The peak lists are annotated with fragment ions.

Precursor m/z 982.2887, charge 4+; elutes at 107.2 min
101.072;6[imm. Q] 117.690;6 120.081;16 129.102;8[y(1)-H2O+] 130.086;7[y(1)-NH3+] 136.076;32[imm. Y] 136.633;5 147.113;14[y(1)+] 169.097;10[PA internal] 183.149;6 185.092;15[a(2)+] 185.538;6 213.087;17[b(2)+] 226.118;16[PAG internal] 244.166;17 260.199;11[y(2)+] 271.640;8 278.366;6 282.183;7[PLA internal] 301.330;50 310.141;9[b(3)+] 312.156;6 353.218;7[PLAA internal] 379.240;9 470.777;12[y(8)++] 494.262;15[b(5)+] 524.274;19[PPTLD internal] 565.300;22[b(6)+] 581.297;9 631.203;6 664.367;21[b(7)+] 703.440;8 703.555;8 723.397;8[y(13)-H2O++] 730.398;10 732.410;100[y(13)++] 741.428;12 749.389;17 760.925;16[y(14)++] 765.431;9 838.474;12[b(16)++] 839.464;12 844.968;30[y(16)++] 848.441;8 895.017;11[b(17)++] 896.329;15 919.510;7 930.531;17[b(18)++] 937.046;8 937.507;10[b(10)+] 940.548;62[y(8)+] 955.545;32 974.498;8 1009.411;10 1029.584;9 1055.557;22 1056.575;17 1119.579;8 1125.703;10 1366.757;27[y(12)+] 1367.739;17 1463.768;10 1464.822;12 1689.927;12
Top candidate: DPPLAAVTTAVQELLRLAQSYPAGPPTLDPINDLQLK
Est. probability: 99%
PTMs: none | Molecular formula: C177H289N45O55 | Calculated monoisotopic mass: 3925.1201 Da | Precursor mass error: +1.4 ppm | Intensity explained: 56% | Bonds covered: 16 of 36 | Order not fixed by the main ion series: D1-P2, L4-A5, T8-A10, V11-R16, Q19-Y21, P22-A23, P26-D29, P30-Q35

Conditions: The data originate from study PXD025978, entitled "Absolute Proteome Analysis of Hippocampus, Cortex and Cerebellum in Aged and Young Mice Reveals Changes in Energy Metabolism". The sample originates from Mus musculus. The sample: strain: C57BL/10J; extract: SDS lysate, MED FASP LysC and trypsin digest. enzyme=trypsin. Instrument and fragmentation method: Q Exactive HF, HCD.